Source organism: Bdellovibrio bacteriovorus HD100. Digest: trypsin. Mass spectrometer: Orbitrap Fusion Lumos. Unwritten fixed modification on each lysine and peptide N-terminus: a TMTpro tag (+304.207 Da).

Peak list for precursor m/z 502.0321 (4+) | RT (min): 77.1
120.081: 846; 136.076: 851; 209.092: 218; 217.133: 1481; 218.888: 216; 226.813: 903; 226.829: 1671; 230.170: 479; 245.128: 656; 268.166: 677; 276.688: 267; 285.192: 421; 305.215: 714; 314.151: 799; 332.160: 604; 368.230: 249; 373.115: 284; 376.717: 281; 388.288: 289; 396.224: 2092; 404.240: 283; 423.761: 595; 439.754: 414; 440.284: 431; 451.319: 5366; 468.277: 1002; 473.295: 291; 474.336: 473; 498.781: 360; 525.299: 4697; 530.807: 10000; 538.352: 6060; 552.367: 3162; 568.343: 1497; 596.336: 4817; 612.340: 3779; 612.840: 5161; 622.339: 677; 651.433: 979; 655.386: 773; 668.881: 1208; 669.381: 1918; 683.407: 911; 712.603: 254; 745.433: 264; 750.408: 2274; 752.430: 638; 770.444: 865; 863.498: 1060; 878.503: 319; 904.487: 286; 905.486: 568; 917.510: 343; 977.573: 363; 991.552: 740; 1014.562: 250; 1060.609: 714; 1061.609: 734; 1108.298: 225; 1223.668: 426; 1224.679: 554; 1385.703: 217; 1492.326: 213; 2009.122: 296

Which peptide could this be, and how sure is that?
YGAPGLQPFSMTK 0.99

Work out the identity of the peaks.
451.319 → y1
552.367 → y2
276.688 → y2²⁺
683.407 → y3
770.444 → y4
917.510 → y5
1014.562 → y6
468.277 → b1
525.299 → b2
596.336 → b3
750.408 → b5
863.498 → b6
991.552 → b7
752.430 → y4-H2O
376.717 → y4-H2O²⁺
498.781 → y6-H2O²⁺
440.284 → a1
568.343 → a3
268.166 → int. PGL
314.151 → int. PFS-H2O
332.160 → int. PFS
396.224 → int. PGLQ
120.081 → immonium F
136.076 → immonium Y
305.215 → intact tag

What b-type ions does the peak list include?
b1, b2, b3, b5, b6 and b7.

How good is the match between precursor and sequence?
Error -0.3 ppm vs. calculated m/z 502.0323.

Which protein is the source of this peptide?
Copper-containing nitrite reductase (Bd2608, Q6MK08), residues 195 to 207.

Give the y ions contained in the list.
y1, y2, y3, y4, y5 and y6.